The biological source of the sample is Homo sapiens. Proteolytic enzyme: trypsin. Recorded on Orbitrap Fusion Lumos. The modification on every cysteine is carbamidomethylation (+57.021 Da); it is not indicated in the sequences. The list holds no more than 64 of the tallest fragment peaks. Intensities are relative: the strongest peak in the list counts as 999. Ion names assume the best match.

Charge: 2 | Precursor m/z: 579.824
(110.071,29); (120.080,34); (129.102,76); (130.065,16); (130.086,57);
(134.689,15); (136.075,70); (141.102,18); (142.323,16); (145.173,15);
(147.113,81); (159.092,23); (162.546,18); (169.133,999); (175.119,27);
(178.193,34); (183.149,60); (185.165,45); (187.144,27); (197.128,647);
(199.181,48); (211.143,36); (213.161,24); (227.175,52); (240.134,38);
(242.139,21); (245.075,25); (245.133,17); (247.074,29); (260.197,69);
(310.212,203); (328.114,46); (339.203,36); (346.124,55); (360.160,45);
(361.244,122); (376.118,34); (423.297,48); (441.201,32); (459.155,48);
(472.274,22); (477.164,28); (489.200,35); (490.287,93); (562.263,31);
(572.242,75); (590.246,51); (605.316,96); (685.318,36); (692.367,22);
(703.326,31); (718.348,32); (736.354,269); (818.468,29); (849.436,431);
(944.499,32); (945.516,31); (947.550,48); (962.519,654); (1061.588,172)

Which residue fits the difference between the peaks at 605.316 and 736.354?
Gap: 131.038 | Match: methionine (M) | Residue mass: 131.040

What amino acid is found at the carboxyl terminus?
Lysine [K].

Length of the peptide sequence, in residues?
10 residues.

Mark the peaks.
147.113 is y1, 260.197 is y2, 361.244 is y3, 490.287 is y4, 605.316 is y5, 736.354 is y6, 849.436 is y7, 962.519 is y8, 1061.588 is y9, 197.128 is b2, 310.212 is b3, 423.297 is b4, 129.102 is y1-H2O, 130.086 is y1-NH3, 472.274 is y4-H2O, 718.348 is y6-H2O, 169.133 is a2, 185.165 is internal-VI-CO, 199.181 is internal-IL-CO, 213.161 is internal-VI, 227.175 is internal-IL, 245.075 is internal-DE, 245.133 is internal-LM, 247.074 is internal-MD, 328.114 is internal-DET-H2O, 346.124 is internal-DET, 360.160 is internal-LMD, 376.118 is internal-MDE, 477.164 is internal-MDET, 489.200 is internal-LMDE

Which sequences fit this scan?
  PVILMDETLK (confidence 99%)

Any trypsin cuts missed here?
No, none.

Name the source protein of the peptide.
Sarcoplasmic/endoplasmic reticulum calcium ATPase 2 (ATP2A2, P16615), residues 975 to 984.